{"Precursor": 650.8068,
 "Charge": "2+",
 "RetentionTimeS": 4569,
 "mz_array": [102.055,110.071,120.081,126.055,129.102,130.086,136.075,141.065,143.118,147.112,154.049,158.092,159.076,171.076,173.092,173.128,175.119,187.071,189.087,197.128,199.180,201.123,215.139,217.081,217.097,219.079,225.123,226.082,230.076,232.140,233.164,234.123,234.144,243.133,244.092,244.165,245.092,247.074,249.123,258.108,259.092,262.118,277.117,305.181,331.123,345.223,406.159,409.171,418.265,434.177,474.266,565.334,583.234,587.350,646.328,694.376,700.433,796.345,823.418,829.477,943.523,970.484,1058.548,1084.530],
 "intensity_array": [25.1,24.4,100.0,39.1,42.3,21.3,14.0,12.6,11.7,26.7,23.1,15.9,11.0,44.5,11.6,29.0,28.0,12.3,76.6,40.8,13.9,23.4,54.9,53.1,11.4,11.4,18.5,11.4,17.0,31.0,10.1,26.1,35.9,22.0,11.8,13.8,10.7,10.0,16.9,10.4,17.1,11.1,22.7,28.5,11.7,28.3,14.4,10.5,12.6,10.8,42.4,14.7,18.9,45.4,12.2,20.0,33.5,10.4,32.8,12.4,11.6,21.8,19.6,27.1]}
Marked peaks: 147.112 [y1] | 234.144 [y2] | 305.181 [y3] | 418.265 [y4] | 565.334 [y5] | 694.376 [y6] | 823.418 [y7] | 970.484 [y8] | 1084.530 [y9] | 217.081 [b2] | 331.123 [b3] | 129.102 [y1-H2O] | 130.086 [y1-NH3] | 189.087 [a2] | 406.159 [int(FEE)] | 102.055 [immonium E] | 120.081 [immonium F]
Plausible peptides: {"SENFEEFLASK": "99%"}
Elemental formula: C58H85N13O21
Calculated monoisotopic mass: 1299.5983 Da
Precursor mass error: +0.6 ppm
Share of listed intensity explained: 37%
Bond coverage: 9 of 10
Source protein: Bm3963, isoform a (Bm3963, A0A0I9R2V8)
Protein positions: 21-31
Protein's organism: Brugia malayi
Likely interfering peptide: ELDNELIEIGR (2+, m/z 650.84): 175.119 [y1] | 232.140 [y2] | 243.133 [b2] | 345.223 [y3] | 474.266 [y4] | 587.350 [y5] | 700.433 [y6] | 829.477 [y7] | 943.523 [y8] | 1058.548 [y9]

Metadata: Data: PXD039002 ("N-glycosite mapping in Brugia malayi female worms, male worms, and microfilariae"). The sample comes from Brugia malayi. The study maps N-linked glycosylation sites across the proteome of the filarial parasite Brugia malayi at three host stages: adult female worms, adult male worms and microfilariae. Tryptic peptides were deglycosylated with PNGase F in 18O water, either without enrichment (total) or after Fbs1-GYR enrichment of N-glycopeptides. Each stage sample was a pooled lysate analysed in technical triplicate. Recorded for this sample: material: microfilariae; time: microfilariae; treatment: PNGase F deglycosylation in 18O water; extract: total tryptic peptides (no enrichment). The digesting enzyme was trypsin. Fragmentation was carried out by HCD, with Q Exactive as the instrument.